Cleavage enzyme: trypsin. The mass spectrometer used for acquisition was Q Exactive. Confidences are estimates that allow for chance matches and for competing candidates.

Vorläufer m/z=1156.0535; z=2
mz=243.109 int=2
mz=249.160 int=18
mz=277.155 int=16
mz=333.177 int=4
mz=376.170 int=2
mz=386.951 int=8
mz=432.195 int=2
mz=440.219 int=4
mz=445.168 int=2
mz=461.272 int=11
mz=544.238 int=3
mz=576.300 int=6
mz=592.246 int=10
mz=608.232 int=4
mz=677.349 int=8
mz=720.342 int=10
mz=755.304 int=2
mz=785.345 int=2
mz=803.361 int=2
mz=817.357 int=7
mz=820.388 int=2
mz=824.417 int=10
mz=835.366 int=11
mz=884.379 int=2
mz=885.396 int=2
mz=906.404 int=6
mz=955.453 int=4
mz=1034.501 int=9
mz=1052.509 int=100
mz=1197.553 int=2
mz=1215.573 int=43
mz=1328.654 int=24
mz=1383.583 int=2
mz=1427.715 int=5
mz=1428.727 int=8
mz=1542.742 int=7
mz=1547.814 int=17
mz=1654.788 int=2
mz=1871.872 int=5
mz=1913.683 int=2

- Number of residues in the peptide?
  The peptide is 19 residues long.

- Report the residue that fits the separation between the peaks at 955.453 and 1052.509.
  The two peaks differ by 97.056; this matches proline (P), residue mass 97.053.

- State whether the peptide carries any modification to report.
  Nope.

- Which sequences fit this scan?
  YLYSNQDVLYPMFTDKDAK
Reliability: 99%

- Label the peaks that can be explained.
    333.18 y3
  461.27 y4
  576.30 y5
  677.35 y6
  824.42 y7
  955.45 y8
  1052.51 y9
  1215.57 y10
  1328.65 y11
  1427.72 y12
  1542.74 y13
  1871.87 y16
  277.16 b2
  440.22 b3
  884.38 b7
  1034.50 y9-H2O
  1197.55 y10-H2O
  249.16 a2
  243.11 internal NQ
  376.17 internal PMF
  445.17 internal SNQD
  592.25 internal PMFTD
  720.34 internal PMFTDK
  1428.73 y12 isotope

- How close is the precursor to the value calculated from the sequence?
  m/z (calc) = 1156.0512; error = +2.0 ppm.

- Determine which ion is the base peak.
  m/z 1052.509 is y9: the last 9 residues (PMFTDKDAK), charge 1+.

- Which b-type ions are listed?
  b2, b3 and b7.

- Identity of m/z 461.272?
  Identity of m/z 461.272: y4 - the last 4 residues (KDAK), charge 1+.